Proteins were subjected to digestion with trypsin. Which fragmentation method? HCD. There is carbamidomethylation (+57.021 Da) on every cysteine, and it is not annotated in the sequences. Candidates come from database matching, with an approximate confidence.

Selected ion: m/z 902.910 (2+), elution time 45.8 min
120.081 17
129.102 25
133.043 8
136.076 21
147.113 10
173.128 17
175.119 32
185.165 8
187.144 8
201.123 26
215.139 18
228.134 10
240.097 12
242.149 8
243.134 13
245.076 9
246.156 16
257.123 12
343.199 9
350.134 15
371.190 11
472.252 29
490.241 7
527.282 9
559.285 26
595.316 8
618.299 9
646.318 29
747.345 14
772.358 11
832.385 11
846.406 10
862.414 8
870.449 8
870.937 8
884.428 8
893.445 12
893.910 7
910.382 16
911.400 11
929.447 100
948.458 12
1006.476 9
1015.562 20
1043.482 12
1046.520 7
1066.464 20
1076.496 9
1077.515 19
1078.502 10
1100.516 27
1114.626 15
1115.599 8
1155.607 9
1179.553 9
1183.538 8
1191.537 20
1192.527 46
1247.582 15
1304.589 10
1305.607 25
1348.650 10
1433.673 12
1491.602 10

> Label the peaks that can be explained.
175.119 y1; 246.156 y2; 472.252 y4; 559.285 y5; 646.318 y6; 832.385 y7; 929.447 y8; 1043.482 y9; 1100.516 y10; 1491.602 y13; 201.123 b2; 173.128 a2; 893.910 parent-18^2

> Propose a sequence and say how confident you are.
1) SLLDEM(ox)GNPWSSPEAR (0.99)

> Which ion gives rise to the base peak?
The ion observed at m/z 929.447 is y8. It represents the last 8 residues (PWSSPEAR), charge 1+.